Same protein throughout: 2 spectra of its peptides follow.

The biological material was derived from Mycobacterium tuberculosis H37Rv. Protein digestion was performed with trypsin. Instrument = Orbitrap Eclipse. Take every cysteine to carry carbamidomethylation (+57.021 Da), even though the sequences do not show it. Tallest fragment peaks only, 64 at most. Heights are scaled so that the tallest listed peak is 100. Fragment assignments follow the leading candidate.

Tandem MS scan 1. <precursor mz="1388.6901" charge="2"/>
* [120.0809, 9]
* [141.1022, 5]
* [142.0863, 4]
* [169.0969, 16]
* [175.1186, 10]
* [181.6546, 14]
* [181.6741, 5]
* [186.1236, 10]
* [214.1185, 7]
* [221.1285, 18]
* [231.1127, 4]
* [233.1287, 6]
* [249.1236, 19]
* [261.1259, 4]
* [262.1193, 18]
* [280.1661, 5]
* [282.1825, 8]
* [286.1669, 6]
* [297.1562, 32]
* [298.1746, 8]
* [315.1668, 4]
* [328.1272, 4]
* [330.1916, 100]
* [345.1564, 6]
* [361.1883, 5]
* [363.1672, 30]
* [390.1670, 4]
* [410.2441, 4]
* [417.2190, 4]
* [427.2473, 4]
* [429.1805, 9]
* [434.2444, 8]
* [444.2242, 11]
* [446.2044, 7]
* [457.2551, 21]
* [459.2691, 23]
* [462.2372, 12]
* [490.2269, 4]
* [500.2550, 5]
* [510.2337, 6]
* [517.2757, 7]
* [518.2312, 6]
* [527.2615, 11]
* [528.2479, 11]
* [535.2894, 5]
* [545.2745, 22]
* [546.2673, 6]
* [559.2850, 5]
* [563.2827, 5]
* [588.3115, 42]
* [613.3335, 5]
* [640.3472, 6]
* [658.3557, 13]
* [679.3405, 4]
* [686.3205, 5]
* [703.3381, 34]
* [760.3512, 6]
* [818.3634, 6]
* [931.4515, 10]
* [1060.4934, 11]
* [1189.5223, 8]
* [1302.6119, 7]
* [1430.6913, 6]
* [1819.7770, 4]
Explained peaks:
mz,ion
175.1186,y1
459.2691,y4
588.3115,y5
703.3381,y6
818.3634,y7
931.4515,y8
1060.4934,y9
1189.5223,y10
1302.6119,y11
1430.6913,y12
249.1236,b2
363.1672,b3
462.2372,b4
563.2827,b5
231.1127,b2-H2O
345.1564,b3-H2O
444.2242,b4-H2O
545.2745,b5-H2O
658.3557,b6-H2O
221.1285,a2
535.2894,a5
141.1022,int(PA-CO)
169.0969,int(PA)
186.1236,int(NV-CO)
214.1185,int(NV)
233.1287,int(PY-CO)
261.1259,int(PY)
262.1193,int(FN)
282.1825,int(IPA)
297.1562,int(NVT-H2O)
315.1668,int(NVT)
361.1883,int(FNV)
390.1670,int(PYE)
760.3512,int(PYEQLE)
120.0809,Imm-F
Best match: TFNVTIPAIPYEQLEELDDEGQVR
Match confidence: 0.99
Alternatives: none

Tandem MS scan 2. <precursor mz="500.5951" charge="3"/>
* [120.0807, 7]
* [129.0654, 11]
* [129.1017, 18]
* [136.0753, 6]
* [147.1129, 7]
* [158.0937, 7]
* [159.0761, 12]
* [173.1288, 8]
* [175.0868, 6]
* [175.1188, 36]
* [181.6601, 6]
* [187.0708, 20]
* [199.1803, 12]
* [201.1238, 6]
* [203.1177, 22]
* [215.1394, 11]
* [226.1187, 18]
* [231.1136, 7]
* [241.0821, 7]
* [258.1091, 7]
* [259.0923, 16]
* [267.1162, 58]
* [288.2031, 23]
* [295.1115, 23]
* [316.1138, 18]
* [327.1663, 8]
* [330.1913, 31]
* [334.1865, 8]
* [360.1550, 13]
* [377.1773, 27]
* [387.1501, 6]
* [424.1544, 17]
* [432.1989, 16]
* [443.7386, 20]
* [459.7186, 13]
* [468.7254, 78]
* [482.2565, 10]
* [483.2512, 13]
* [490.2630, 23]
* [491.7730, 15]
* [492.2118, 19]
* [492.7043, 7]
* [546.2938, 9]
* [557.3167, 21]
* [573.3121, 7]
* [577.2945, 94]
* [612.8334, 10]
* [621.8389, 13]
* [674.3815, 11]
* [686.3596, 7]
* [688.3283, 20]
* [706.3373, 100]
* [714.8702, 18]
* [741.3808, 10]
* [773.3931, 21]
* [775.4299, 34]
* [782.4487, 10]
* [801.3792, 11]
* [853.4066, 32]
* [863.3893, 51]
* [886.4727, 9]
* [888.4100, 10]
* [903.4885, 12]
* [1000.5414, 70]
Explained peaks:
mz,ion
175.1188,y1
288.2031,y2
546.2938,y4
674.3815,y5
775.4299,y6
903.4885,y7
1000.5414,y8
557.3167,y9²⁺
621.8389,y10²⁺
686.3596,y11²⁺
714.8702,y12²⁺
129.0654,b2
258.1091,b3
387.1501,b4
158.0937,y1-NH3
443.7386,y7-NH3²⁺
491.7730,y8-H2O²⁺
612.8334,y10-H2O²⁺
316.1138,int(GEE)
327.1663,int(PQT)
Best match: AGEEIPQTKEEIR
Match confidence: 0.99
Alternatives: none
Likely interfering peptide: M(+15.99)FESLSDR/2 at m/z 500.72, with b2 295.1115, y3 377.1773, b3 424.1544, y4 490.2630, y5 577.2945, y6 706.3373, y7 853.4066

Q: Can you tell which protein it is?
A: Polyketide synthase Pks13 (pks13, I6X8D2).